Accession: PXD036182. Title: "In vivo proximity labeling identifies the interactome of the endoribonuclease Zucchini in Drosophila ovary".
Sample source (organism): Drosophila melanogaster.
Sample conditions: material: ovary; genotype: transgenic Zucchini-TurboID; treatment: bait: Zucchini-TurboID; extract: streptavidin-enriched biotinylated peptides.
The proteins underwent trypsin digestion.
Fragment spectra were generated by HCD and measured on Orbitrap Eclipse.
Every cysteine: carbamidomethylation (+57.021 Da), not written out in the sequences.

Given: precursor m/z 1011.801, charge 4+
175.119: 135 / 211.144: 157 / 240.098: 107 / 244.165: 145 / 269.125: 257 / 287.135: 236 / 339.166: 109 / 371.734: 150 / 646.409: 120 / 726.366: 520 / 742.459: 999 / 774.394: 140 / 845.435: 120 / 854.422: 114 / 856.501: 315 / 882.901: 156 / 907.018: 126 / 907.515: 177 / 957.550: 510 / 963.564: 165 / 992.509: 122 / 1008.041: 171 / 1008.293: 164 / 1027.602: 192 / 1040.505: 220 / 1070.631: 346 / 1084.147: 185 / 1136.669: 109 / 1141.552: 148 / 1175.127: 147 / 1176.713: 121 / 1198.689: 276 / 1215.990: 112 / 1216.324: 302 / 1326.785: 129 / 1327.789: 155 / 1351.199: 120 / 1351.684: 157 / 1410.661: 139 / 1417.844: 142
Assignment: GTQLGNENSRVYNEMAIIKIAQSTVKQLTNPPLIFR - 0.90
Chemical formula: C178H295N51O54S | Explained intensity: 57% | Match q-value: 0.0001 | Neutral mass: 4043.175 Da | Residues whose order the peaks leave open: G1-Q3, L4-A16, A21-V25, P31-F35
Annotated peaks: 175.119 is y1, 211.144 is int PL, 269.125 is b3-18, 287.135 is b3, 371.734 is y6^2, 742.459 is y6, 856.501 is y7, 882.901 is b16^2, 907.018 is y16^2, 907.515 is y16^2+i, 957.550 is y8, 963.564 is y17^2, 1027.602 is y18^2, 1070.631 is y9, 1084.147 is y19^2, 1198.689 is y10, 1326.785 is y11, 1327.789 is y11+i